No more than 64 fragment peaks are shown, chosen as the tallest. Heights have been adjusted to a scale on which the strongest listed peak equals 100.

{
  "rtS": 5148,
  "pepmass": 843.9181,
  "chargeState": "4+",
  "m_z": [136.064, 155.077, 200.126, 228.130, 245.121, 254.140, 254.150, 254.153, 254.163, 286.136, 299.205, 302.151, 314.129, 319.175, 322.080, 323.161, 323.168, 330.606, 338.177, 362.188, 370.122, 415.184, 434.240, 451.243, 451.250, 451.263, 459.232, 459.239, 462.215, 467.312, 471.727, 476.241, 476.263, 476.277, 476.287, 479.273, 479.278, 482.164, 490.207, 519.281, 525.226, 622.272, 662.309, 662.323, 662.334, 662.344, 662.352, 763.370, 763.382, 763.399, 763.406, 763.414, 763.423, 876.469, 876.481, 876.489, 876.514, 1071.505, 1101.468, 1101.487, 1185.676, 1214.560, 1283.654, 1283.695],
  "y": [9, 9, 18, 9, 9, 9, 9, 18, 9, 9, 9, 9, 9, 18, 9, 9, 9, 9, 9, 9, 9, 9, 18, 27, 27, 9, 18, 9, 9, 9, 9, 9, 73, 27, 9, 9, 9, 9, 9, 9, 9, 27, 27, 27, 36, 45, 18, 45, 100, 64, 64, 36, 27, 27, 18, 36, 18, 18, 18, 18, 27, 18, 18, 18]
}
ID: RPGS(+79.97)APPQAEVLPGS(+79.97)PM(+15.99)GPPAVNLITGEPFGR (60%); something unlisted (40%)
Assignments:
254.163  b2
362.188  y3-NH3
451.243  b5-H3PO4
459.232  y4-NH3
476.263  y4
662.323  y6
763.370  y7
876.469  y8

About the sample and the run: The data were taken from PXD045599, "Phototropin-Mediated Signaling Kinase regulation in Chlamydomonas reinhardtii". The analysed material came from Chlamydomonas reinhardtii. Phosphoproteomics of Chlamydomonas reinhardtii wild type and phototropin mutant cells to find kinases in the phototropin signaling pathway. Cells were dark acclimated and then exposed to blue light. Digestion protease: trypsin. The instrument in this experiment was TripleTOF 5600.